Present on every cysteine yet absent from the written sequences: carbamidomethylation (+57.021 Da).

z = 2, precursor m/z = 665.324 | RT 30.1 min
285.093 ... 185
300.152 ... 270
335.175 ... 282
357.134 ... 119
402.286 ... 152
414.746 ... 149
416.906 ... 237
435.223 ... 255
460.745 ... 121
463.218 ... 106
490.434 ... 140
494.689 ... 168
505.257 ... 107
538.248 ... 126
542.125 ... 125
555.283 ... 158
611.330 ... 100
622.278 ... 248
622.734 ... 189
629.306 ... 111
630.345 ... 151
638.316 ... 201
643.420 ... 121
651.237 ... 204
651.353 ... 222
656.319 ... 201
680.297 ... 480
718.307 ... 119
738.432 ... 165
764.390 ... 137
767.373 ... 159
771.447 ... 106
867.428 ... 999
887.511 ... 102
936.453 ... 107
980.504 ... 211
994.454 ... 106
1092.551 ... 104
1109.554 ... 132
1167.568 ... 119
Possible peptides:
1. YGEITDLYMPK (confidence 90%)
Elemental formula: C61H92N12O19S | Explained intensity: 30% | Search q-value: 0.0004 | Neutral mass: 1328.633 Da
Ion assignments: y5+ 651.353 | y7+ +TD 867.428 | y8+ +I 980.504 | y9+ +E 1109.554 | y9++ 555.283 | b4+ 463.218 | a4+ 435.223 | precursor-H2O++ 656.319

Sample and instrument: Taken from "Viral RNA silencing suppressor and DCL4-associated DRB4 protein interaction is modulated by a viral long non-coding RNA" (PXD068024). Organism(s): Nicotiana benthamiana. Sample details: material: leaf; treatment: TurboID-EYFP-p14 (bait); extract: streptavidin enrichment of biotinylated proteins; dose: 200 µM biotin; time: 40 h post-infiltration plus 6 h biotin; method: timsTOF Pro 2, DDA. Peptides were produced with trypsin as the protease.